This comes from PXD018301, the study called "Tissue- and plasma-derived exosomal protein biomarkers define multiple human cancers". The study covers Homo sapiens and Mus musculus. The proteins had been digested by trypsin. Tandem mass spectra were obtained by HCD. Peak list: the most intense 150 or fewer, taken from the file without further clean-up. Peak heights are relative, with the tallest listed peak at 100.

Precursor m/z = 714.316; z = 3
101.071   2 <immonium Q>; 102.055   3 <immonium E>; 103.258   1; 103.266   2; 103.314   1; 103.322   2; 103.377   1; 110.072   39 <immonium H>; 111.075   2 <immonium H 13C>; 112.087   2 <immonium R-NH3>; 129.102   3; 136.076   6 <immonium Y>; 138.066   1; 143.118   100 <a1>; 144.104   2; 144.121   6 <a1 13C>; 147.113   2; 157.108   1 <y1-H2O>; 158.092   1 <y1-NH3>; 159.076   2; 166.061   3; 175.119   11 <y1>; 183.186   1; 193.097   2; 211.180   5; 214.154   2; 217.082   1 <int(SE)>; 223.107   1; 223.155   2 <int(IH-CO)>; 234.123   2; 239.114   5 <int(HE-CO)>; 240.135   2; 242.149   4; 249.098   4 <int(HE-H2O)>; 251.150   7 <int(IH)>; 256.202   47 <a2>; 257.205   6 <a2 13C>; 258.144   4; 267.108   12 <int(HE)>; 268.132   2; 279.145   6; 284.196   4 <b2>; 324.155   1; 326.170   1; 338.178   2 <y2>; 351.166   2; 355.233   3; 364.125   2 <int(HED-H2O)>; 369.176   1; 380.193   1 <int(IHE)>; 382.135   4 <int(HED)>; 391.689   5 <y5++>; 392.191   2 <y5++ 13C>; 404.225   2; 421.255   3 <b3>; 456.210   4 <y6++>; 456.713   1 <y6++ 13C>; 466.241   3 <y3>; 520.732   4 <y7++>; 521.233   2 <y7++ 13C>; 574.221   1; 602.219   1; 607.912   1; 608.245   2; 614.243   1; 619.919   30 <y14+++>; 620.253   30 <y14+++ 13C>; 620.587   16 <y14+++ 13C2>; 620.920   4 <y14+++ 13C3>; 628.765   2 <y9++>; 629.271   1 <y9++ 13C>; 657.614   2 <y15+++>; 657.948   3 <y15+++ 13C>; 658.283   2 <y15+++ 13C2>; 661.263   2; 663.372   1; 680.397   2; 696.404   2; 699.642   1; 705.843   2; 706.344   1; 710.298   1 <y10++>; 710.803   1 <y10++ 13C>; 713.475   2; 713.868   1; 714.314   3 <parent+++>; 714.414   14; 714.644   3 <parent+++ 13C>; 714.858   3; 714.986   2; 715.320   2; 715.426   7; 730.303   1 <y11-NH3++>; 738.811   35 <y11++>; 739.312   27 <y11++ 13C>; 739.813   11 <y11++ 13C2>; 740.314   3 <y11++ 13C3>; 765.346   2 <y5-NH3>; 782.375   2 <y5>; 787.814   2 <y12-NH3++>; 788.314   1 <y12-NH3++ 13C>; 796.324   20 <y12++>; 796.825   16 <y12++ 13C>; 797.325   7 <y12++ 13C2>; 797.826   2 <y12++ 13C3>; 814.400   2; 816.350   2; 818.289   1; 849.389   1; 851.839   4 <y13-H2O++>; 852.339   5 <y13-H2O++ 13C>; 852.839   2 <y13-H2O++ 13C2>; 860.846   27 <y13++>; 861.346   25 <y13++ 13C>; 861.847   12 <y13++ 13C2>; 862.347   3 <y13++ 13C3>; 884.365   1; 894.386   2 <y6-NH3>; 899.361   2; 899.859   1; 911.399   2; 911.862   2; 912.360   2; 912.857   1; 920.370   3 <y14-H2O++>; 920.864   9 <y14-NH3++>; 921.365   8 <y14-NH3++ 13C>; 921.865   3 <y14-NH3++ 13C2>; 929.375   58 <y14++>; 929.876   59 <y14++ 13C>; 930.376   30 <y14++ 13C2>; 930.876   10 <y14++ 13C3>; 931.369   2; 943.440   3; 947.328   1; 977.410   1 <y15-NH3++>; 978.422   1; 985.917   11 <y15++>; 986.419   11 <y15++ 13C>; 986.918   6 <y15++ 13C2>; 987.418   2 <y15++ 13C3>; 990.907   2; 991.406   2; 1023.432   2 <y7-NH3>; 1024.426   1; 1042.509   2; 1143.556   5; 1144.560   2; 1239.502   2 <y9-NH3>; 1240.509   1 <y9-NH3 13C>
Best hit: [Carbamidomethyl]-IIHEDGYSEEEC[Carbamidomethyl]RQYR (prob. 0.80)
Precursor neutral mass: 2139.926 Da